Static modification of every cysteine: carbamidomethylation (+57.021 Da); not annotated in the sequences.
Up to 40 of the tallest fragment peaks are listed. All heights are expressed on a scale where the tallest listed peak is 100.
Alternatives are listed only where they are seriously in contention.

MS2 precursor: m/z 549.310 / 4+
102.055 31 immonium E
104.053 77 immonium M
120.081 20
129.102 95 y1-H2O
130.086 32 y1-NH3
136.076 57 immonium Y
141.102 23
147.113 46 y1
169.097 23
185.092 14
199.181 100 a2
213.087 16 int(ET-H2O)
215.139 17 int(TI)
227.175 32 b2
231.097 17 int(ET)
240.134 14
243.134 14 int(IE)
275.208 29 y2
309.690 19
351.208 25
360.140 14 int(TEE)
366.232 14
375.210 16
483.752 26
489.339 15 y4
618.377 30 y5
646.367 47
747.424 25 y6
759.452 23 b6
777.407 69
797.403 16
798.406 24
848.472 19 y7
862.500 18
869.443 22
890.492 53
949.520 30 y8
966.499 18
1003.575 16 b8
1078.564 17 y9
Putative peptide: ILYVRNLMIETTEETIKK (prob. 0.95)
PTMs: none | Elemental formula: C98H168N24O30S | Calculated monoisotopic mass: 2193.2079 Da | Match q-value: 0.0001

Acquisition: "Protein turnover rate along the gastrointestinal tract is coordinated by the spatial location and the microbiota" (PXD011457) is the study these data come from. The sample analysed here came from Mus musculus. Sample conditions: fraction: SAX fraction pH 3. Enzyme: trypsin. These are HCD spectra.